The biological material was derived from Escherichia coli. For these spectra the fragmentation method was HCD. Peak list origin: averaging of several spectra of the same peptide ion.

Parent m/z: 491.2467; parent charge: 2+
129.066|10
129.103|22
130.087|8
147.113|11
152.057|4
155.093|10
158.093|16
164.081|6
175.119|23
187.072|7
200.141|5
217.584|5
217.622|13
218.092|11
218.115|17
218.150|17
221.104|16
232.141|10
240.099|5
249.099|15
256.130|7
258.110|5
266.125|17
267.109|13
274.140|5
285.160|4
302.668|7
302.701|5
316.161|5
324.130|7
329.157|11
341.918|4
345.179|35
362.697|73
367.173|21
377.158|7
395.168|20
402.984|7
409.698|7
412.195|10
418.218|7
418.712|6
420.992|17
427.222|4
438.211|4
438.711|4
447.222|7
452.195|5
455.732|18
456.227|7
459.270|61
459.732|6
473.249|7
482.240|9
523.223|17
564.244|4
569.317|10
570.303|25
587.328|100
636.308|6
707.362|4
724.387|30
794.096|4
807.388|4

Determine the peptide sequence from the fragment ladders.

The precursor's neutral mass is 980.479 Da, given m/z 491.2467 and charge 2+.

The y series is read from the C-terminus and starts from water plus a proton (19.018):
y1 175.119: +156.101 = R
y2 232.141: +57.022 = G
y4 459.270: +227.129 = possibly A + R, or L/I + N, or Q + V (order not shown)
y5 587.328: +128.058 = Q
y6 724.387: +137.059 = H
Subtract the last y ion from the whole peptide (MH+): 257.10 = possibly A + W, or E + Q (order not shown)

b-ion series, N-terminus onward, starting at 1.007 (a proton):
b ion 129.066: +128.059 = possibly Q, or A + G (order not shown)
b ion 258.110: +129.044 = E
b ion 395.168: +137.058 = H
b ion 523.223: +128.055 = Q
b ion 636.308: +113.085 = L/I
b ion 807.388: +171.080 = possibly G + N (order not shown)
MH+ - H2O - last b ion: 156.09 = R

b 636.308 plus y 232.141 differs from the neutral mass plus two protons by 114.04 = N

Result: [gap 128.059]EHQLNGR, incomplete where a mass is shown. I and L are not distinguished.

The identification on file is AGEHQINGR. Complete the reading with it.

128.059 = AG (calculated 128.059)
Total: 980.479 Da calculated, 980.479 Da from the precursor.

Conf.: high, 99%
Annotated peaks:
ion	m/z
b2+	129.066
y1-NH3+	158.093
y1+	175.119
internal GE	187.072
y2+	232.141
b3-H2O+	240.099
internal EH-H2O	249.099
b3+	258.110
internal HQ	266.125
internal EH	267.109
internal ING	285.160
internal GEH	324.130
y3-NH3+	329.157
y6++	362.697
b7-NH3++	367.173
b4-H2O+	377.158
b4+	395.168
y7-H2O++	418.218
y7-NH3++	418.712
y7++	427.222
y8-NH3++	447.222
internal GEHQ	452.195
y8++	455.732
y8++ iso1	456.227
y4+	459.270
parent-H2O++	482.240
b5+	523.223
y5-NH3+	570.303
y5+	587.328
b6+	636.308
y6-NH3+	707.362
y6+	724.387
b8+	807.388